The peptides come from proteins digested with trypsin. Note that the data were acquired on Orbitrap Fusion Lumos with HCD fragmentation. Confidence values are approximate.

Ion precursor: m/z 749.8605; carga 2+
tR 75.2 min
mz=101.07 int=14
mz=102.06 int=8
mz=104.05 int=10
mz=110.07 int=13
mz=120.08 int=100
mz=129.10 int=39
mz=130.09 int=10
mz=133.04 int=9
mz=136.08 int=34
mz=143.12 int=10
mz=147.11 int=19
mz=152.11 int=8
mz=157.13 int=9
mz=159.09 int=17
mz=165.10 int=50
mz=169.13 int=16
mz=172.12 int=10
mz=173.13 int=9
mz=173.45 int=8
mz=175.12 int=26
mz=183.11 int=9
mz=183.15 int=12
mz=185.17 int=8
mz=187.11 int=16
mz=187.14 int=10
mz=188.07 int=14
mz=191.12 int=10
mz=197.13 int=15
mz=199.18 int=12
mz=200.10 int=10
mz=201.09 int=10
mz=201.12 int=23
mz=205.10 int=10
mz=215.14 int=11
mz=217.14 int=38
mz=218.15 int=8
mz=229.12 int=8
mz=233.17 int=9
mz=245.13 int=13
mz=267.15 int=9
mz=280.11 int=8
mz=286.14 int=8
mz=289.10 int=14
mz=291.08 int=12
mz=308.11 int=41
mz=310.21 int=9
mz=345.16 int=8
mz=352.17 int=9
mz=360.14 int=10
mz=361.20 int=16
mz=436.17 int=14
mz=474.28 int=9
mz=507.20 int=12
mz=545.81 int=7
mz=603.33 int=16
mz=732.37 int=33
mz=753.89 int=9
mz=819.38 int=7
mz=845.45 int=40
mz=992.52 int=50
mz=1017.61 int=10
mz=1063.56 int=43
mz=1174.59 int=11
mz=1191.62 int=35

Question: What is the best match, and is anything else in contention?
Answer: FC(+57.02)QAFIEELWR
Probability: 99%

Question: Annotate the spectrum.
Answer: {"101.07": "imm Q", "102.06": "imm E", "120.08": "imm F", "133.04": "imm C(cam)", "159.09": "imm W", "175.12": "y1", "200.10": "int. QA", "280.11": "a2", "289.10": "int. C(+57.02)Q", "308.11": "b2", "360.14": "int. C(+57.02)QA", "361.20": "y2", "436.17": "b3", "474.28": "y3", "507.20": "b4", "603.33": "y4", "732.37": "y5", "845.45": "y6", "992.52": "y7", "1063.56": "y8", "1174.59": "y9-NH3", "1191.62": "y9"}

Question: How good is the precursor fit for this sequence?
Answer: -0.7 ppm, based on a calculated m/z of 749.8610.

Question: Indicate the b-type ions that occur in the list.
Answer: b2, b3 and b4.

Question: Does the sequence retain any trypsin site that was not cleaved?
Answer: There are none.